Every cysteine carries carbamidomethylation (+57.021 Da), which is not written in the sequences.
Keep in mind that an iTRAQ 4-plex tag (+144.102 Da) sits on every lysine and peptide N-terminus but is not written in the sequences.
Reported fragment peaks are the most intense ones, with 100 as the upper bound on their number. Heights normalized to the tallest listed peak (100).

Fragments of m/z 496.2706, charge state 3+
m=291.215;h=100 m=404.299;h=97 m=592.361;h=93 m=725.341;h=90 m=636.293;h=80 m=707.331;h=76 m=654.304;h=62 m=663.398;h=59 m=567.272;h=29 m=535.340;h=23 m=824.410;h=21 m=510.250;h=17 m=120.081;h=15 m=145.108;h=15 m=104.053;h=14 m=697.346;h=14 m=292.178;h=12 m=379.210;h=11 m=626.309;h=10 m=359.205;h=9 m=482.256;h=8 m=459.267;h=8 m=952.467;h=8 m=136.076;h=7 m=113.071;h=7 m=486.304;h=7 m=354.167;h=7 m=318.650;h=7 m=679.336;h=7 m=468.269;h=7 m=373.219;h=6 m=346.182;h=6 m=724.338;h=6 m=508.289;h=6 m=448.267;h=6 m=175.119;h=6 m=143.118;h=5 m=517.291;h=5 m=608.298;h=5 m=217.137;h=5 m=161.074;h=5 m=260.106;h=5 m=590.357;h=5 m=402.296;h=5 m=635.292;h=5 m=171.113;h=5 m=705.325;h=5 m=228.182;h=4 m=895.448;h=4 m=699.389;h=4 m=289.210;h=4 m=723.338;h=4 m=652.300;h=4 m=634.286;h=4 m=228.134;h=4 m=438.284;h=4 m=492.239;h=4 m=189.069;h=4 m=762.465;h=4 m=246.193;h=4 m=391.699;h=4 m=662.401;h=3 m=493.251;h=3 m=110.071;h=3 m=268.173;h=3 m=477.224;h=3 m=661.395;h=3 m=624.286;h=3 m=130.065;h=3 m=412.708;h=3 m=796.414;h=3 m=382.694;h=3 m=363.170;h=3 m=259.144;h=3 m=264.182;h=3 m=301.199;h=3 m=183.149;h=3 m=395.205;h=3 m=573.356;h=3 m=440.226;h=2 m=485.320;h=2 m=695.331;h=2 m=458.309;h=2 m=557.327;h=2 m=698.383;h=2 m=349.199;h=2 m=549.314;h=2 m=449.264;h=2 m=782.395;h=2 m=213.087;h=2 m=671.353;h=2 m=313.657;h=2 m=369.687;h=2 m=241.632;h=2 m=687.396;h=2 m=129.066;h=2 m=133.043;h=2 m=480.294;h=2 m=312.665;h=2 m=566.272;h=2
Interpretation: FSMGSAVAGMLK
Match probability: 99%
Modifications: only the fixed ones
Chemical formula: C60[13C]6H111N15[15N]2O17S2
Calculated monoisotopic mass: 1485.7927 Da
Cleavages seen: 11 of 11
Organism: Mus musculus
Ions assigned: 291.215 = y1 +K, 404.299 = y2 +L, 535.340 = y3 +M, 268.173 = y3++, 592.361 = y4 +G, 663.398 = y5 +A, 762.465 = y6 +V, 292.178 = b1 +F, 379.210 = b2 +S, 510.250 = b3 +M, 567.272 = b4 +G, 654.304 = b5 +S, 725.341 = b6 +A, 824.410 = b7 +V, 895.448 = b8 +A, 952.467 = b9 +G, 492.239 = b3-H2O, 636.293 = b5-H2O, 707.331 = b6-H2O, 264.182 = a1, 482.256 = a3, 626.309 = a5, 697.346 = a6, 796.414 = a7, 129.066 = int(AG), 143.118 = int(AV-CO), 161.074 = int(MG-CO), 171.113 = int(AV), 189.069 = int(MG), 228.134 = int(VAG), 260.106 = int(AGM), 104.053 = imm M, 120.081 = imm F, 145.108 = intact tag

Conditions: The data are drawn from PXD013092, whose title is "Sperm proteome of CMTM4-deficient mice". The sample was prepared from Mus musculus. Sample conditions: material: sperm; itraq mix: Cmtm4 knockout and wild type. The protease here was trypsin. The data come from Q Exactive.